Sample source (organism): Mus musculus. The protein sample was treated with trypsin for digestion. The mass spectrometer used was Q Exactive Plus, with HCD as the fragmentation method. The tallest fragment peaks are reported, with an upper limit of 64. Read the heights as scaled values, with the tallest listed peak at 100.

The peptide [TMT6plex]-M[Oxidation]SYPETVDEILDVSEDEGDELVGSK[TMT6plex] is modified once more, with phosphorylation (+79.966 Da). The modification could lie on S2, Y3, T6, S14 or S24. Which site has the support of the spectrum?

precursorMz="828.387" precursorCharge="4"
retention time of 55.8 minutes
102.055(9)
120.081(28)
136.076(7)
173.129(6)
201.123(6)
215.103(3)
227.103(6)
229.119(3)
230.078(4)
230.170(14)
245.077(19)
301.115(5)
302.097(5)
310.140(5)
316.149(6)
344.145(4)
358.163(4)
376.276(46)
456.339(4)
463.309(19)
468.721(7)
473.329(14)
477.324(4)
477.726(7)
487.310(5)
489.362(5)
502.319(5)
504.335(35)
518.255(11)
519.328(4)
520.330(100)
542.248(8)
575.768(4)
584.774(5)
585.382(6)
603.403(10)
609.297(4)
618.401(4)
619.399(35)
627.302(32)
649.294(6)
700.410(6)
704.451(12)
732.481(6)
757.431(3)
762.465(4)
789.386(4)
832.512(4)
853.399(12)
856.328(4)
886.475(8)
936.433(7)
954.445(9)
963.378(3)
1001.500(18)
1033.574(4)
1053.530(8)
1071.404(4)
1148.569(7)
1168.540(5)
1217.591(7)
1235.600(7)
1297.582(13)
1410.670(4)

b6 at 954.445, b8 at 1168.540 and b9 at 1297.582 can be explained by S14 but not by T6. The site that agrees with y2 at 463.309, y3 at 520.330 and y4 at 619.399 is S14 and not S24. On the basis of b3 at 627.302, b5 at 853.399 and b9 at 1297.582, the site that fits is S14, not Y3. site: S14 | peptide: [TMT6plex]-M[Oxidation]SYPETVDEILDVS[Phospho]EDEGDELVGSK[TMT6plex].

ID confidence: 99%
Fragment matches:
m/z 376.276: y1
m/z 463.309: y2
m/z 520.330: y3
m/z 619.399: y4
m/z 732.481: y5
m/z 1033.574: y8
m/z 627.302: b3
m/z 853.399: b5
m/z 954.445: b6
m/z 1168.540: b8
m/z 1297.582: b9
m/z 1410.670: b10
m/z 502.319: y3-H2O
m/z 609.297: b3-H2O
m/z 936.433: b6-H2O
m/z 173.129: int. TV-CO
m/z 201.123: int. TV
m/z 215.103: int. VD
m/z 227.103: int. PE
m/z 229.119: int. LD
m/z 245.077: int. DE
m/z 302.097: int. DEG
m/z 316.149: int. TVD
m/z 344.145: int. VDE
m/z 358.163: int. DEI
m/z 542.248: int. PETVD
m/z 102.055: immonium E
m/z 136.076: immonium Y
m/z 230.170: tag ion